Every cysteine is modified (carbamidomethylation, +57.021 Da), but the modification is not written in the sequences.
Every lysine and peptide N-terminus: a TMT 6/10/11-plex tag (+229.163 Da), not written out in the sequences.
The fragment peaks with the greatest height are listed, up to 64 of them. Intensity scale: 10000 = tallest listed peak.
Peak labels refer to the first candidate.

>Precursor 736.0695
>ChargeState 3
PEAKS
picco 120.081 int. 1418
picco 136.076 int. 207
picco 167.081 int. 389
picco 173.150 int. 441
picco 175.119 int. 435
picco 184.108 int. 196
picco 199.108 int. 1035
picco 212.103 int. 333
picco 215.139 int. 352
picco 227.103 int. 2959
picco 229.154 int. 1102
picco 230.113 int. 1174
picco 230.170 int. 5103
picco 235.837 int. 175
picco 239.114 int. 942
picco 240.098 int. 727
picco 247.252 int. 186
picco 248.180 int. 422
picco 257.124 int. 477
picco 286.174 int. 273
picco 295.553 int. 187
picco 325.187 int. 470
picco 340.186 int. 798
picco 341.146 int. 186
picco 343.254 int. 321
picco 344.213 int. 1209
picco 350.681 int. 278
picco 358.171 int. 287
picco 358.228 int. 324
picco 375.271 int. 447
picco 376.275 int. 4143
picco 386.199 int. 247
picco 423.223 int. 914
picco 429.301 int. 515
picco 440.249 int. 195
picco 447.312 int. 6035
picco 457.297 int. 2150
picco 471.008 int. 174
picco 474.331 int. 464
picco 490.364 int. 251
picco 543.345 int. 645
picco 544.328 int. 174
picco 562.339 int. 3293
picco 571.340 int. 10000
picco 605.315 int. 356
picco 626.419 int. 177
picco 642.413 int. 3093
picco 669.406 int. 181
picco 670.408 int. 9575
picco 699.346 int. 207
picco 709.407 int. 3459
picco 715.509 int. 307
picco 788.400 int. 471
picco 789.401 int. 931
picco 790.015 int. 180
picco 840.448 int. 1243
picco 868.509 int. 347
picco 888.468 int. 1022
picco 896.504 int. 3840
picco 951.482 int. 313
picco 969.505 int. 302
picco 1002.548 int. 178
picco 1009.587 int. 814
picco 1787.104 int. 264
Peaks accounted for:
- b(3), 571.34
- b(4), 670.41
- y(2), 447.31
- whole tag, 230.17
- y(1), 376.28
- b(6), 896.50
- y(4), 709.41
- y(3), 562.34
- a(4), 642.41
- int(PE), 227.10
- b(2), 457.30
- immonium F, 120.08
- y(5), 840.45
- b(1), 344.21
- int(TQ), 230.11
- int(PE-CO), 199.11
- b(7), 1009.59
- int(PEL), 340.19
- a(3), 543.35
- a(2), 429.30
- int(QQ), 257.12
- int(LT), 215.14
- a(6), 868.51
- int(TQ-H2O), 212.10
- y(6)-NH3, 951.48
- int(TQQ), 358.17
- y(3)-H2O, 544.33
Candidates, best first:
1. NLNVPELTQQMFDAK | 99%
Chemical formula: C92[13C]8H162N22[15N]2O29S; Calculated mass: 2205.1869 Da; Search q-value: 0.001; Order not fixed by the main ion series: P5-E6, T8-Q10

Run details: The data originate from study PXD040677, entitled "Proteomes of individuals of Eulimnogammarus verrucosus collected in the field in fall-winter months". Sample details: organism: Eulimnogammarus verrucosus; material: whole body; setting: lake littoral, field collected. Protease used: trypsin. For these measurements the instrument was Q Exactive HF. These are deconvoluted peaks, so an ion of higher charge, the precursor included, can appear at its 1+ m/z.